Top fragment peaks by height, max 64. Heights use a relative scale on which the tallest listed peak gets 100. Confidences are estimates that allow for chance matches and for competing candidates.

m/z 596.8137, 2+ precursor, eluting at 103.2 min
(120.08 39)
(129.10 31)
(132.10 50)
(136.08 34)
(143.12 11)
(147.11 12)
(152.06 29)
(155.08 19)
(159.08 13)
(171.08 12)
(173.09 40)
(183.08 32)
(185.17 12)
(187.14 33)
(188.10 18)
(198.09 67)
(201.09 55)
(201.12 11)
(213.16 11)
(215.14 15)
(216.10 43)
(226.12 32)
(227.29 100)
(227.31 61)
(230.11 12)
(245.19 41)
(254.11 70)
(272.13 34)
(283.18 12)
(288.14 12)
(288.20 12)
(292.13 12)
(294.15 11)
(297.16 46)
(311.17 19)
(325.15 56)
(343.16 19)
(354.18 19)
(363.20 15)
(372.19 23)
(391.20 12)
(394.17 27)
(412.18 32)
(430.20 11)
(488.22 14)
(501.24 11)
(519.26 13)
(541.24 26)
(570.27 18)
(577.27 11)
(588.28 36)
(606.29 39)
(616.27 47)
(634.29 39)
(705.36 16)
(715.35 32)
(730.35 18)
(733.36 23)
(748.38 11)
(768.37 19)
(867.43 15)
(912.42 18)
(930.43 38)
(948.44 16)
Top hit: EAAASFGVNTIL (prob. 99%)
Calculated mass: 1191.6136 Da; Mass error: -0.6 ppm; Matched intensity: 46%; Bonds covered: 9 of 11; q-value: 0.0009
Fragment annotation: imm. F = 120.08 | y1 = 132.10 | a2 = 173.09 | b2-H2O = 183.08 | b2 = 201.09 | internal AAS = 230.11 | y2 = 245.19 | b3-H2O = 254.11 | b3 = 272.13 | internal SFG = 292.13 | b4-H2O = 325.15 | b4 = 343.16 | internal GVNT = 372.19 | internal SFGV = 391.20 | b5-H2O = 412.18 | b5 = 430.20 | b6 = 577.27 | a7 = 606.29 | b7-H2O = 616.27 | b7 = 634.29 | a8 = 705.36 | b8-H2O = 715.35 | b8 = 733.36 | b10-H2O = 930.43 | b10 = 948.44

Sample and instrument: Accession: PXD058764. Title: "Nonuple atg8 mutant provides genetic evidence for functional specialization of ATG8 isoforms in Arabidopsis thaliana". The analysed material came from Arabidopsis thaliana. The sample: strain: Col-0; material: seedlings, 7-day-old; extract: streptavidin pull-down of biotinylated proteins, on-bead trypsin digest. Proteins were digested with trypsin. For these measurements the instrument was Orbitrap Exploris 480 and fragmentation was done by HCD.